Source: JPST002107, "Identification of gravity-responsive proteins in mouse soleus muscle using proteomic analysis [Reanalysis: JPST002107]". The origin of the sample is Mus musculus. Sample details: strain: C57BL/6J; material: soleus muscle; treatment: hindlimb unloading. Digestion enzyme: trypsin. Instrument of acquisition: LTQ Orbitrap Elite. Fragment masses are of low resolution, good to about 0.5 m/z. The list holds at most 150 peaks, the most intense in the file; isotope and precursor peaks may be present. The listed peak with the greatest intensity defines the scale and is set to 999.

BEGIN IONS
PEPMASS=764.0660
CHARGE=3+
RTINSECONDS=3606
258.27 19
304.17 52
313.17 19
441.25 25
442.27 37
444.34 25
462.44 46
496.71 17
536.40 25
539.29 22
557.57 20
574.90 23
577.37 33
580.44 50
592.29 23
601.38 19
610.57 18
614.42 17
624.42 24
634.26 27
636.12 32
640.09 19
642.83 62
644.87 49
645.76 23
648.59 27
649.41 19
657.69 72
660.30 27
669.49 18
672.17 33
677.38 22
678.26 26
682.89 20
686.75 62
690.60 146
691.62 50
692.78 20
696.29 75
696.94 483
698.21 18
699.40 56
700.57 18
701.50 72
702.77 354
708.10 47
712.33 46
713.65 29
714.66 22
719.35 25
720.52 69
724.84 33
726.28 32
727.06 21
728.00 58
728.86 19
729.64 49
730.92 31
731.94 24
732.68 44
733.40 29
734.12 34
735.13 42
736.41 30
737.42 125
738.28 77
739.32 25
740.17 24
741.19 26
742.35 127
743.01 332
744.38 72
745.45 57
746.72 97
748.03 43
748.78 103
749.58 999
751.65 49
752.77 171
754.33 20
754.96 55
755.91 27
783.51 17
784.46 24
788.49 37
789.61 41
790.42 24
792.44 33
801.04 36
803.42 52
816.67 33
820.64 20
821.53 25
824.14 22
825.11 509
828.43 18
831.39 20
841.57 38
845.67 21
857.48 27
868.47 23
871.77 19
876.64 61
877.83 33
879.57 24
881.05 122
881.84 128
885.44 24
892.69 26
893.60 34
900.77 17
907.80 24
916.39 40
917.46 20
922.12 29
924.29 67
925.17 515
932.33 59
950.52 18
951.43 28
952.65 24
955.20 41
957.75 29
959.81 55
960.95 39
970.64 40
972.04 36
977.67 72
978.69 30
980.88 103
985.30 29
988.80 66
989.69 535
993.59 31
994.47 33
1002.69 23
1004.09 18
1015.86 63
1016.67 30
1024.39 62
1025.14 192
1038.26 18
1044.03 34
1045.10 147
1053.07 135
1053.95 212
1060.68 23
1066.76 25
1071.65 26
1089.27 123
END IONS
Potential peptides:
* IEAQNRPFDAK[Carbamyl]TSVFVAEPK | good
Modifications: carbamylation on K11; Elemental formula: C102H160N28O32; Calculated mass: 2289.1753 Da; Share of listed intensity explained: 11%; Cleavages seen: 5 of 19; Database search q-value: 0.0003; Species: Mus musculus; Residues whose order the peaks leave open: E2-Q4, N5-R6, P7-V14, F15-V16, A17-K20
Marked peaks:
- 442.27: b4
- 444.34: y4
- 690.60: y6
- 691.62: y6 isotope
- 712.33: b6
- 742.35: b13-18^2+
- 925.17: y16^2+
- 1089.27: y19^2+